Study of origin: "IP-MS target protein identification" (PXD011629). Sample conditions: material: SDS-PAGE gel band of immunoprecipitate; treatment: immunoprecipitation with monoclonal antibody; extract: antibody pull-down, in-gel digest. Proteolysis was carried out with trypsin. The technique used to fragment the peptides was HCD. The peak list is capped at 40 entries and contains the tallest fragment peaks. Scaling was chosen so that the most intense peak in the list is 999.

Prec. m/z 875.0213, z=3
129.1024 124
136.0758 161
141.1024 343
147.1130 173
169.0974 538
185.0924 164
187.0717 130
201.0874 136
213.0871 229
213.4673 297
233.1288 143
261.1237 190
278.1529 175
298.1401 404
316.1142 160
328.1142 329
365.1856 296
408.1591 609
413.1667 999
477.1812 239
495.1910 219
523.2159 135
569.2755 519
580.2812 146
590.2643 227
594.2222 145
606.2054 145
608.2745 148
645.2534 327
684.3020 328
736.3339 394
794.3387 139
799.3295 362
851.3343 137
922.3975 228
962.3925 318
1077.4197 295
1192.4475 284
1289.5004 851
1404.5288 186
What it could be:
  GEPYM[Oxidation]SIQPAEDPDDYDDGFSMK, very high, 99%
Explained intensity: 90%
Peaks accounted for: 129.1024 y(1)-H2O+, 136.0758 immonium Y, 141.1024 int(PA-CO), 147.1130 y(1)+, 169.0974 int(PA), 185.0924 int(DP-CO), 187.0717 b(2)+, 201.0874 int(AE), 213.0871 int(DP), 261.1237 y(2)-NH3+, 278.1529 y(2)+, 298.1401 int(PAE), 316.1142 int(AED), 328.1142 int(DPD), 365.1856 y(3)+, 408.1591 int(PYM[Oxidation]), 413.1667 int(PAED), 495.1910 int(PYM[Oxidation]S), 569.2755 y(5)+, 594.2222 b(5)+, 606.2054 int(PDDYD), 608.2745 int(PYM[Oxidation]SI), 645.2534 y(11)++, 684.3020 y(6)+, 736.3339 int(PYM[Oxidation]SIQ), 794.3387 b(7)+, 799.3295 y(7)+, 851.3343 y(15)++, 922.3975 b(8)+, 962.3925 y(8)+, 1077.4197 y(9)+, 1192.4475 y(10)+, 1289.5004 y(11)+, 1404.5288 y(12)+